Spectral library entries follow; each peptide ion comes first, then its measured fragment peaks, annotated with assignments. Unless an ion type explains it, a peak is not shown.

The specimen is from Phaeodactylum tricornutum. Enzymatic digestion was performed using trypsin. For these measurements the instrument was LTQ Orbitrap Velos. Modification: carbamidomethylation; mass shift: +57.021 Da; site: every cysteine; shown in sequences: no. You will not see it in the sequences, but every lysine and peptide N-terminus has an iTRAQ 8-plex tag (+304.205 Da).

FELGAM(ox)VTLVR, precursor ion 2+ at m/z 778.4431
112.087 6 immonium R-NH3
158.092 17 y1-NH3
175.119 100 y1
242.149 6 int(LGA)
257.161 17 y2-NH3
274.187 9 y2
305.209 36 whole tag
370.246 7 y3-NH3
387.271 25 y3
424.287 19 a1
452.279 60 b1
471.292 8 y4-NH3
488.319 16 y4
553.324 16 a2
570.367 6 y5-NH3
581.320 49 b2
587.387 20 y5
666.407 8 a3
670.426 14 y6-CH4SO
694.402 18 b3
741.458 11 y7-CH4SO
746.447 31 precursor-CH4SO^2
751.426 20 b4
798.483 47 y8-CH4SO
822.462 29 b5
911.567 59 y9-CH4SO
1040.611 59 y10-CH4SO
1105.614 7 b8-CH4SO
P(correct): 99%

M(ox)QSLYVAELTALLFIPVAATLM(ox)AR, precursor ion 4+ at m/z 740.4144
136.075 25 immonium Y
175.120 4 y1
268.165 8 int(PVA)
298.212 5 int(ALL)
305.211 7 whole tag
339.202 5 int(PVAA)
381.251 5 int(IPVA)
464.261 4 y9-H2O^2
473.263 31 y9^2
506.274 6 y4
607.318 6 y5
667.339 6 b3
678.360 23 y6
685.395 7 y7-CH4SO
749.398 28 y7
780.417 31 b4
848.459 8 y8
881.523 25 y9-CH4SO
927.506 5 y9-H2O
928.492 4 y9-NH3
943.483 34 b5
945.517 100 y9
1042.546 18 b6
1058.594 6 y10
1113.582 5 b7
1205.660 10 y11
1242.628 15 b8
P(correct): 99%

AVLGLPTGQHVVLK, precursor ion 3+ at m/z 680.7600
110.071 11 immonium H
376.251 15 b1
450.301 34 y5^2
451.317 29 y1
475.323 11 b2
564.400 31 y2
588.403 10 b3
639.877 82 b10^2
641.891 37 y9^2
663.469 83 y3
674.763 39 precursor-H2O^3
689.411 100 b11^2
726.947 15 y11^2
738.945 58 b12^2
758.504 29 b5
762.535 43 y4
783.479 11 y12^2
795.492 17 b13^2
833.018 15 y13^2
899.603 12 y5
1141.688 25 b9
P(correct): 99%